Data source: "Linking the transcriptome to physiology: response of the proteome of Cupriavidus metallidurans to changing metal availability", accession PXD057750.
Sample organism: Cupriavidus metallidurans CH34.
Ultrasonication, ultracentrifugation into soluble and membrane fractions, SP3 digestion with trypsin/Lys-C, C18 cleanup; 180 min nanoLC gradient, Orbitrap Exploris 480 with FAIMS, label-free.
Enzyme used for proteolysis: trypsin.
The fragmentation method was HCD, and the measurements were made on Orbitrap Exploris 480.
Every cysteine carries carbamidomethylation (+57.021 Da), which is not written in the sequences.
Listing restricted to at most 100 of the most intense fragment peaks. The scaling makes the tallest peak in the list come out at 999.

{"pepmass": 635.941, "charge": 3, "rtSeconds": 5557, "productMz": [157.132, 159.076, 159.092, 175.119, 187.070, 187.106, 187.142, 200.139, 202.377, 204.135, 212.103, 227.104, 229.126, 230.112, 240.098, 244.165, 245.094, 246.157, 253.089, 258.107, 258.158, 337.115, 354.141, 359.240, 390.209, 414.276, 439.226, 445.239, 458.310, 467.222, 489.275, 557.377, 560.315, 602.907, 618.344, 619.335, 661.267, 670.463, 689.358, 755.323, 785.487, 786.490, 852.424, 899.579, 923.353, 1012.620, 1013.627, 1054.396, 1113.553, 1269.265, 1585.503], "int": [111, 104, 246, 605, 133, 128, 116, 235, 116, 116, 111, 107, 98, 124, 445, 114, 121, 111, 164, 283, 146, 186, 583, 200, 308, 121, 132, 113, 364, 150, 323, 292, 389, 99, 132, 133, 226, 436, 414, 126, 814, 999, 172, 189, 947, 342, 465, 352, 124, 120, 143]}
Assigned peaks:
* 175.119 = y1
* 229.126 = y2-NH3
* 246.157 = y2
* 258.158 = a2
* 390.209 = y4
* 489.275 = y5
* 560.315 = y6
* 661.267 = b5
* 689.358 = y7
* 852.424 = y8
* 923.353 = b7
* 1054.396 = b8
Sequences that fit:
  EREDMFDMYEAVSGAR 99%
Mods: none
Formula: C79H120N22O29S2
Calculated mass: 1904.8033 Da
Intensity explained: 31%
Backbone bonds with an ion: 9 of 15
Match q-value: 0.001
Source protein: NADH-quinone oxidoreductase subunit D (nuoD, Q1LPW0)
Residues: 133-148
Measured neutral mass: 1904.801 Da
Probable co-eluting peptide: EQNIDLVVLAR (2+), giving b2 258.107, y3 359.240, y4 458.310, y5 557.377, y6 670.463, y7 785.487, y9 1012.620